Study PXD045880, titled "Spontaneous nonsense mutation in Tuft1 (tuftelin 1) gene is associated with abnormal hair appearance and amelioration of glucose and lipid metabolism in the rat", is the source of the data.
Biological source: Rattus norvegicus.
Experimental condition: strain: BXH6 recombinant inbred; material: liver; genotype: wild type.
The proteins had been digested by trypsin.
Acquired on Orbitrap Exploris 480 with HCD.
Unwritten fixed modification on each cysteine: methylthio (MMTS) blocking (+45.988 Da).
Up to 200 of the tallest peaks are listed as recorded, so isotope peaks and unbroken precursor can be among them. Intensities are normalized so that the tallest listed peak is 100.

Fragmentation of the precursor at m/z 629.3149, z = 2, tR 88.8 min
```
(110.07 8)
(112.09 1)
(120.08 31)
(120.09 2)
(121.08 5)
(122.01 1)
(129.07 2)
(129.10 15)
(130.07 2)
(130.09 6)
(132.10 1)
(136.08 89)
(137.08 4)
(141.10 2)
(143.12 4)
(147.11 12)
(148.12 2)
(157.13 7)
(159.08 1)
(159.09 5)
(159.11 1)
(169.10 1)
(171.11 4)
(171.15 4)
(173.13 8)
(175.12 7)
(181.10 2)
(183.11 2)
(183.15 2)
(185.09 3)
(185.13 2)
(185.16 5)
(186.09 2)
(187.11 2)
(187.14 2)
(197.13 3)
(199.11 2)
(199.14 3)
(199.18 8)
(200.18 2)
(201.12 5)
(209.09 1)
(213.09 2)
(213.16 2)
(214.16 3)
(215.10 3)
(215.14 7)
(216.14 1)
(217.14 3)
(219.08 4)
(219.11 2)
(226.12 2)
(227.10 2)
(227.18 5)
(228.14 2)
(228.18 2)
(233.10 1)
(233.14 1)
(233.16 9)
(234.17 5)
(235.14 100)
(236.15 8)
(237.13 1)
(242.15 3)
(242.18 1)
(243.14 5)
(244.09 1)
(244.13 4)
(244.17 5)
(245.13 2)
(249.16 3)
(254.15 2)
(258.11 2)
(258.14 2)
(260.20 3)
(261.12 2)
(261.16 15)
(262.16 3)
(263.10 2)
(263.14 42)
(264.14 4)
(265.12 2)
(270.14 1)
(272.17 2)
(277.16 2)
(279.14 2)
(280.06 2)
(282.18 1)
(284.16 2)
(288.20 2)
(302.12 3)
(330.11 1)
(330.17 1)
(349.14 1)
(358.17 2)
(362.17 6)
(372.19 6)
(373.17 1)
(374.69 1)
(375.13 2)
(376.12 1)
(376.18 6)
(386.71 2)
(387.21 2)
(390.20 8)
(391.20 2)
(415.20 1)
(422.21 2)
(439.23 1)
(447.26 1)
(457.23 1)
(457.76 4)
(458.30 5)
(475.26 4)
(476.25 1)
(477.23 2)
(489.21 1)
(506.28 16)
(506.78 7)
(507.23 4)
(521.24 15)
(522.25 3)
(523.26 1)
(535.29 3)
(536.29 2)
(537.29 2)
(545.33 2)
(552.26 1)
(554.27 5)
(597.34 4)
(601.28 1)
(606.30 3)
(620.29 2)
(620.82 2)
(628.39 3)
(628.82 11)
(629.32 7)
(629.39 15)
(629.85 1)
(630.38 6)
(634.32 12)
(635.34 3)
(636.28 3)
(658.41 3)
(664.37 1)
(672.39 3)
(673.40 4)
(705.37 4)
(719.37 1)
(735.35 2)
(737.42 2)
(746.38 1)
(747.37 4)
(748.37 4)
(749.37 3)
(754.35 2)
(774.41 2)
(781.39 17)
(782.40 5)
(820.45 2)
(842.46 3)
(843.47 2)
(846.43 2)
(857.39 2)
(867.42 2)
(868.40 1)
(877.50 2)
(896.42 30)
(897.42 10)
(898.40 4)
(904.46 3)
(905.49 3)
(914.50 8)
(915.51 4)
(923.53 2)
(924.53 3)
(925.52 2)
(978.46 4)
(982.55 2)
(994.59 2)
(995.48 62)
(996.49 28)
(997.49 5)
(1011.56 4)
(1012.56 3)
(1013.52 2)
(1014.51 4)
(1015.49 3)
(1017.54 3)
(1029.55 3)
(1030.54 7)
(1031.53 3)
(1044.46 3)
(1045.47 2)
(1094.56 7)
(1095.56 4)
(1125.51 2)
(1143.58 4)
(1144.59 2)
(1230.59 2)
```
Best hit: YVVDFLMENK, probability 99%
Mods: none
Formula: C58H88N12O17S
Precursor error: +3.3 ppm
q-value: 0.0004
Protein match: Translation initiation factor eIF2B subunit gamma (Eif2b3, P70541)
Organism: Rattus norvegicus
Neutral mass: 1256.615 Da
Residues whose order the peaks leave open: none
Assignments:
235.14,a2
136.08,Imm-Y
995.48,y8
263.14,b2
120.08,Imm-F
896.42,y7
996.49,y8 isotope
781.39,y6
521.24,y4
261.16,y2
129.10,y1-H2O
147.11,y1
634.32,y5
897.42,y7 isotope
390.20,y3
236.15,a2 isotope
629.32,precursor++
1094.56,y9
130.09,y1-NH3
372.19,y3-H2O
376.18,int DFL
997.49,y8 2nd isotope
121.08,Imm-F isotope
171.15,int VV-CO
137.08,Imm-Y isotope
978.46,y8-NH3
1095.56,y9 isotope
244.13,y2-NH3
264.14,b2 isotope
507.23,int DFLM
262.16,y2 isotope
522.25,y4 isotope
199.14,int VV
215.10,int VD
187.11,int VD-CO
245.13,b2-H2O
263.10,int DF
477.23,b4
375.13,int MEN
148.12,y1 isotope
391.20,y3 isotope
373.17,y3-NH3
244.09,int EN